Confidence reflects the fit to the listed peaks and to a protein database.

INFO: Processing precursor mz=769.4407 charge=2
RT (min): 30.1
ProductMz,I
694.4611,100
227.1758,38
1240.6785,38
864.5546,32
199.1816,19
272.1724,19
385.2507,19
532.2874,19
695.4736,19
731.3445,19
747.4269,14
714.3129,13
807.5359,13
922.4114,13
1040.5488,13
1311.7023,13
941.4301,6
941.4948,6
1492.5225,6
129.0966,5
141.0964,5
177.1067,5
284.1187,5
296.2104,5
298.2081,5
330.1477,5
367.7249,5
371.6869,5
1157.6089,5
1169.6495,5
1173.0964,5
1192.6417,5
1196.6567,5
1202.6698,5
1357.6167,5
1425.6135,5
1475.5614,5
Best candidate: LLADC(cam)TGLPIVIPR (medium, 80%); else LLADC(cam)TGLPVIIPR (very low, 10%)
The evidence is split between these peptides.
Precursor neutral mass: 1536.867 Da
Fragment matches, assuming the first: 694.4611 [y6+] | 227.1758 [b2+] | 1240.6785 [y11+] | 864.5546 [y8+] | 199.1816 [a2+] | 272.1724 [y2+] | 385.2507 [y3+] | 731.3445 [b7+] | 807.5359 [y7+] | 1311.7023 [y12+] | 941.4948 [b9+] | 298.2081 [b3+]

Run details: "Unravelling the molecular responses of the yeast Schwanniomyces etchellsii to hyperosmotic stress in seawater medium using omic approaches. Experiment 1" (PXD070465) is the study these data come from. Conditions of this sample: organism: Schwanniomyces etchellsii; strain: CECT 11406; material: yeast cells. Proteins were proteolysed with trypsin. Tandem mass spectra were obtained on TripleTOF 6600+.